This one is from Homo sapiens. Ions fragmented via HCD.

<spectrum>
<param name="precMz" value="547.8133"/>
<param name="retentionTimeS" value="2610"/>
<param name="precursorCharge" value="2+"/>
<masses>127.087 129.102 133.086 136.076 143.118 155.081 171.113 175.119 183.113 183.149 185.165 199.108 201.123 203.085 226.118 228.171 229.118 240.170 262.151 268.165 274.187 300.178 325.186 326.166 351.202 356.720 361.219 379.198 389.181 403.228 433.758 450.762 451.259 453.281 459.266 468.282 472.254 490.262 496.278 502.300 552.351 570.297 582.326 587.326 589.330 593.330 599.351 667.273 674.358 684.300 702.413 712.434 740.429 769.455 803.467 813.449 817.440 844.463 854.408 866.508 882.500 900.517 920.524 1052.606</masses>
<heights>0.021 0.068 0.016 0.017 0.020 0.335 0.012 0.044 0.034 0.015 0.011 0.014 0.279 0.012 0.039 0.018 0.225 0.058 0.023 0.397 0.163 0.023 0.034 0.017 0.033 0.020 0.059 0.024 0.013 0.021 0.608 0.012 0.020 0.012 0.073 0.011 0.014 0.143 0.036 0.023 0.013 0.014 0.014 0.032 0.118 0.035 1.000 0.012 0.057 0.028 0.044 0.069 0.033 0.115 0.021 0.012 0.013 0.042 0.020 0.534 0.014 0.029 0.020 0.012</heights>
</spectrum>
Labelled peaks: y5 (599.35), y8++ (433.76), y8 (866.51), internal PGL (268.17), internal PG (155.08), a2 (201.12), b2 (229.12), y2 (274.19), y7 (769.46), y6 (712.43), y1 (175.12), b5 (496.28), b6 (593.33), y4 (502.30), y5++ (300.18), y3 (403.23), internal PG-CO (127.09), y6++ (356.72), internal GL-CO (143.12), y5-NH3 (582.33), internal GL (171.11), a5 (468.28)
Ranking:
1. VEPGLPVEVR (prob. 0.99)
PTMs: none; Bonds covered: 8 of 9; Precursor neutral mass: 1093.612 Da; Stretches of unproven order: V1-E2